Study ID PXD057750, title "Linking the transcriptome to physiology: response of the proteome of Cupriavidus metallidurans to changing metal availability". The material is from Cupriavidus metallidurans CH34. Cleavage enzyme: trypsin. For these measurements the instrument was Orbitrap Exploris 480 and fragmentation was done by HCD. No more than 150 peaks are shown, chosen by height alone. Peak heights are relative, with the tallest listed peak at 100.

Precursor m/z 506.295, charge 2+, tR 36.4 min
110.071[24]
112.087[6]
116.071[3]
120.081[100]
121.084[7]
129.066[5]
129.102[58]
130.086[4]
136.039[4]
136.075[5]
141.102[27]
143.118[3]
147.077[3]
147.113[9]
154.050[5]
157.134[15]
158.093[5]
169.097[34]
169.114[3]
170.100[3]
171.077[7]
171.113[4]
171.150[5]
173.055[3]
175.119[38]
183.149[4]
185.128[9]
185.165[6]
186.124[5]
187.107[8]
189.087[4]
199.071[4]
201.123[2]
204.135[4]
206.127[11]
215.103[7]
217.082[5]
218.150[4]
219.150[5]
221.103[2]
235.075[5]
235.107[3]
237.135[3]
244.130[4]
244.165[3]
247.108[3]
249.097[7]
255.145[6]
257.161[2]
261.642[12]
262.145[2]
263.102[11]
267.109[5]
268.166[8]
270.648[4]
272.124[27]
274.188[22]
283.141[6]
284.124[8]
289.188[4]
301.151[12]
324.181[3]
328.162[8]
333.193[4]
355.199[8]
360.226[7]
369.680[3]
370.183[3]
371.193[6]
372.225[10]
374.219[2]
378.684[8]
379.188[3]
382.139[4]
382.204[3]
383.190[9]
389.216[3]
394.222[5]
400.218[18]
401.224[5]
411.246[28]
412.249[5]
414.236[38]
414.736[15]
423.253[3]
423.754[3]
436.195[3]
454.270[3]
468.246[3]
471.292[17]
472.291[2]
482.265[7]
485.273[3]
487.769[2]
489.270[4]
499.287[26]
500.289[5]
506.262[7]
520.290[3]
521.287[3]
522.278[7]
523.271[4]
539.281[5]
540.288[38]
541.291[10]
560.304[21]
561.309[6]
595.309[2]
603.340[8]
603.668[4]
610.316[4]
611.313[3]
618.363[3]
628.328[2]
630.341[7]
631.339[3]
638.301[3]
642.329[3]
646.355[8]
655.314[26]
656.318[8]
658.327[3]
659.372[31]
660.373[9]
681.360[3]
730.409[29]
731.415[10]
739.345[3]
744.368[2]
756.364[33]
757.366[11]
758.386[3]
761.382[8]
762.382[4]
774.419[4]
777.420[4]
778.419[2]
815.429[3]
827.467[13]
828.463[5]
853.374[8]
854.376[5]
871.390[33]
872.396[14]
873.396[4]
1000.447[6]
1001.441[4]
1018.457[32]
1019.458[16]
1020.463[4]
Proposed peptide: IAPAVAEAAAK
Estimated confidence: very strong
Theoretical neutral mass: 1010.5760 Da
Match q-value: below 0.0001
From protein: Fused malic enzyme oxidoreductase phosphotransacetylase (maeB1, Q1LIV8)
Position in protein: 494-504
Observed mass: 1010.575 Da
Order not shown by the fragments: I1-A2
Fragment ions:
m/z 129.102: y1-H2O
m/z 130.086: y1-NH3
m/z 147.113: y1
m/z 157.134: a2
m/z 185.128: b2
m/z 201.123: y2-NH3
m/z 218.150: y2
m/z 289.188: y3
m/z 360.226: y4
m/z 414.236: y9^2
m/z 414.736: y9^2 isotope
m/z 489.270: y5
m/z 560.304: y6
m/z 561.309: y6 isotope
m/z 659.372: y7
m/z 660.373: y7 isotope
m/z 730.409: y8
m/z 731.415: y8 isotope
m/z 827.467: y9
m/z 828.463: y9 isotope